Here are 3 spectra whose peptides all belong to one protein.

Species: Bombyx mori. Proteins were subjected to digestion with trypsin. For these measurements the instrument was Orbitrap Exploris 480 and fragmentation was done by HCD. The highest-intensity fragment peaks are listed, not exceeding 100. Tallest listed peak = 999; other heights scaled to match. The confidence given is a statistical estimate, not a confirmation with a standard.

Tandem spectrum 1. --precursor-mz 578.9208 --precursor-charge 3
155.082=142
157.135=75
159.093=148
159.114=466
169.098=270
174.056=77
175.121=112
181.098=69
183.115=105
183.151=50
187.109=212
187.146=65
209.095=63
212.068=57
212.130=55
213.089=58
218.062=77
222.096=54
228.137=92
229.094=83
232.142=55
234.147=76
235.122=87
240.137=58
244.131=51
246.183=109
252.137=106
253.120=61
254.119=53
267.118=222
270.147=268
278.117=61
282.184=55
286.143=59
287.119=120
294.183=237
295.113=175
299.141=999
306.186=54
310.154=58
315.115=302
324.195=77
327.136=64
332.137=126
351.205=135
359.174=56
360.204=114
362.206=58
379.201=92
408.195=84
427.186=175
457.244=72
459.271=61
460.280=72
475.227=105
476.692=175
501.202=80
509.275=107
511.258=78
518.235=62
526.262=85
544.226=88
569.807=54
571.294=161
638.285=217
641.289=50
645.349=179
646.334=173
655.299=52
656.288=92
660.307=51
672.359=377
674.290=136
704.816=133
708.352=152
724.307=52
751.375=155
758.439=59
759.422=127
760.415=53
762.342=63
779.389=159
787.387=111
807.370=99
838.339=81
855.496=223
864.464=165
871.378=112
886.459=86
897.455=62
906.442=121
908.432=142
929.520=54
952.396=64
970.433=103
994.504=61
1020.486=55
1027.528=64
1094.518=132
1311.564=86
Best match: YYPGC(+57.02)WEAHNYFK, probability 0.99
Peak assignments:
  299.141 a2+
  315.115 int PGC(+57.02)
  294.183 y2+
  571.294 y4+
  779.389 y6+
  708.352 y5+
  159.093 Imm-W
  908.432 y7+
  704.816 y11++
  1094.518 y8+
  656.288 y10++
  1311.564 y10+
  457.244 y3+
  327.136 b2+
Probably mixed in: TSNPLWNAVR/2 at m/z 579.31, with y1+ 175.121, y4+ 459.271, y5+ 645.349, y6+ 758.439, y7+ 855.496

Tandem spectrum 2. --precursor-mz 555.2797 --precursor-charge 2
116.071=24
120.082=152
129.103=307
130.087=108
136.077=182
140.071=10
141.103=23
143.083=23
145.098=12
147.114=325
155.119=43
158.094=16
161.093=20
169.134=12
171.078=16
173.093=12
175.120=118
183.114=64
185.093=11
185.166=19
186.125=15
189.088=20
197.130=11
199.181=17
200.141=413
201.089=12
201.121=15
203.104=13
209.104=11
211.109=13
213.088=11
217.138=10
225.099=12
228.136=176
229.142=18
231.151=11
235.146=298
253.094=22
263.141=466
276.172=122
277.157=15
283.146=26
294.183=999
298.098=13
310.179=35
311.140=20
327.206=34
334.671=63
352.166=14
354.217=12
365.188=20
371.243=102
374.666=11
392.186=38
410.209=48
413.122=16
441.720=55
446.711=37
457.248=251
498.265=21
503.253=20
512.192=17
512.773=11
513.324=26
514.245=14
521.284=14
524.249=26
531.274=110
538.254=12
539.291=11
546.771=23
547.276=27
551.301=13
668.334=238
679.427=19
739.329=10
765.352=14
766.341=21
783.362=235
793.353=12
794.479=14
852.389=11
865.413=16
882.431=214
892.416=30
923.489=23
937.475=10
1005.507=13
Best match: NLVDHC(+57.02)PVR, probability 0.90
Peak assignments:
  200.141 a2+
  668.334 y5+
  783.362 y6+
  882.431 y7+
  228.136 b2+
  175.120 y1+
  531.274 y4+
  371.243 y3+
  334.671 y5++
  441.720 y7++
  392.186 y6++
  310.179 b3-NH3+
  327.206 b3+
  547.276 precursor-NH3++ isotope
  546.771 precursor-NH3++
  498.265 y8++
  766.341 y6-NH3+
  512.192 int VDHC(+57.02)
  158.094 y1-NH3+
  865.413 y7-NH3+
  352.166 int VDH
  765.352 y6-H2O+
  514.245 y4-NH3+
  211.109 b2-NH3+
  354.217 y3-NH3+
  739.329 b6+

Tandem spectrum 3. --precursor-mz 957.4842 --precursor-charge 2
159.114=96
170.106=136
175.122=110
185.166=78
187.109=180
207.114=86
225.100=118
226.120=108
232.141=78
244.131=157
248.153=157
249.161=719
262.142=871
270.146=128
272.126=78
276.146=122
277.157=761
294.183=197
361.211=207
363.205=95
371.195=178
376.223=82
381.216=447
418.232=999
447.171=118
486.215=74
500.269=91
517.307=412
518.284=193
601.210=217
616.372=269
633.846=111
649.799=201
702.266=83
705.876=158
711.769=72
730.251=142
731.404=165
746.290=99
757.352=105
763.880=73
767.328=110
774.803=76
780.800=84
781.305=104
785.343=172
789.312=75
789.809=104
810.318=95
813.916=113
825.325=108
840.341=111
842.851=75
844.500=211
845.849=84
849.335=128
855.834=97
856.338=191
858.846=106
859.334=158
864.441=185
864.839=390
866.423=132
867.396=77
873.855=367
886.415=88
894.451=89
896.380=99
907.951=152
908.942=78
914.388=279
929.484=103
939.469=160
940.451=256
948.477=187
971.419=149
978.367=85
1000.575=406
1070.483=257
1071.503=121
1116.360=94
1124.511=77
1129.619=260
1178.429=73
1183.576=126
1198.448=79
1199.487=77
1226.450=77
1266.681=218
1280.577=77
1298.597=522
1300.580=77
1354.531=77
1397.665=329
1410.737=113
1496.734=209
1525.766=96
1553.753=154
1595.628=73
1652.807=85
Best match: VSTTDGSHEGVLDVVGVDK, probability 0.99
Peak assignments:
  418.232 y4+
  262.142 y2+
  1298.597 b13+
  517.307 y5+
  1000.575 y10+
  1397.665 b14+
  914.388 b9+
  616.372 y6+
  1129.619 y11+
  1070.483 b11+
  1266.681 y12+
  1496.734 b15+
  361.211 y3+
  649.799 b13++
  948.477 precursor-H2O++
  864.441 y17++
  187.109 b2+
  371.195 b4-H2O+
  785.343 b8+
  731.404 y7+
  705.876 y14++
  244.131 y2-H2O+
  1553.753 b16+
  907.951 y18++
  971.419 b10+
  270.146 b3-H2O+
  1183.576 b12+
  225.100 int SH
  813.916 y16++
  1410.737 y14+
  633.846 y12++
  767.328 b8-H2O+
  757.352 a8+
  896.380 b9-H2O+
  159.114 a2+
  1525.766 y15+
  500.269 y5-NH3+
  1652.807 b17+
  272.126 int GVD
  1280.577 b13-H2O+
  486.215 b10++

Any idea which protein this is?
TROVE domain-containing protein (A0A8R1WIG7).

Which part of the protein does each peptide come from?
YYPGCWEAHNYFK (29-41), NLVDHCPVR (568-576), VSTTDGSHEGVLDVVGVDK (602-620).

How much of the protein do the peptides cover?
The sequence coverage is 41 of 635 residues, equal to 6%.